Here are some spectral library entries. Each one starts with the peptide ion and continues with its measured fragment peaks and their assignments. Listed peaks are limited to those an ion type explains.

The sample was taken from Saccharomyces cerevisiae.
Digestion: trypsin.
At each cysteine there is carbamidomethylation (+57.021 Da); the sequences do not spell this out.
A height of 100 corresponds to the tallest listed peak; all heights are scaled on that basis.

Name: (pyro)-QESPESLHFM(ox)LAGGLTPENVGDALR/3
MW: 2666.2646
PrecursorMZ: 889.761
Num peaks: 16
175.119 12 y1
217.081 10 int(ES)
227.103 10 int(PE)
359.240 22 y3
485.752 10 y9²⁺
486.257 10 y9²⁺ iso1
531.292 11 y5
630.359 9 y6
744.400 21 y7
873.444 18 y8
970.494 100 y9
1010.470 9 b19-H2O²⁺
1038.458 15 b9
1071.544 27 y10
1298.678 18 y13
1369.696 20 y14
Posterior probability: 99%